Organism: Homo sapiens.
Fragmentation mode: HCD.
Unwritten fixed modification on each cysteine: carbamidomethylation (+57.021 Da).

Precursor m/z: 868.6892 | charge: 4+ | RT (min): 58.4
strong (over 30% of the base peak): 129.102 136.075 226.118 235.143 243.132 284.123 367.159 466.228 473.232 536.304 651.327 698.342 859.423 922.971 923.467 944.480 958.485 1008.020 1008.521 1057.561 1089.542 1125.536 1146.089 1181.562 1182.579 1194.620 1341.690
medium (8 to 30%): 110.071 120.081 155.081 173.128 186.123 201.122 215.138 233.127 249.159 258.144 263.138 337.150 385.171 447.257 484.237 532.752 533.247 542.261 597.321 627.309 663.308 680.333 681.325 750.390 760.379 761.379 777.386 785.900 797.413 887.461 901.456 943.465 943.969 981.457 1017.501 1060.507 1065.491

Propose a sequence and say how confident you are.
ASGKEPQPGETVIYVAGAFDLFHIGHVDFLEK (confidence 0.99)

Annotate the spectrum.
  110.07 immonium H
  120.08 immonium F
  129.10 y1-H2O
  136.08 immonium Y
  155.08 PG internal
  173.13 TV-CO internal
  186.12 GK internal
  201.12 TV internal
  215.14 LE-CO internal
  226.12 PQ internal
  235.14 YV-CO internal
  243.13 LE internal
  258.14 y2-H2O
  263.14 YV internal
  284.12 PGE internal
  385.17 PGET internal
  447.26 IYVA internal
  473.23 b5
  484.24 PGETV internal
  532.75 b11-H2O++
  533.25 b11-NH3++
  536.30 y4
  597.32 PGETVI internal
  651.33 y5
  680.33 b7-H2O
  681.33 b7-NH3
  698.34 b7
  750.39 y6
  777.39 b8-H2O
  797.41 y21+++
  887.46 y7
  922.97 y16++
  923.47 y16++ iso1
  943.47 b19-NH3++
  943.97 b19-NH3++ iso1
  944.48 y8
  958.49 y17++
  981.46 b10
  1008.02 y18++
  1008.52 y18++ iso1
  1057.56 y9
  1065.49 b11-NH3
  1089.54 y19++
  1146.09 y20++
  1181.56 b12
  1194.62 y10
  1341.69 y11

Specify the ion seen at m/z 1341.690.
m/z 1341.690 is labelled y11, which refers to the last 11 residues (FHIGHVDFLEK), charge 1+.

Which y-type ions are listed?
y4, y5, y6, y7, y8, y9, y10, y11, y16, y17, y18, y19, y20 and y21.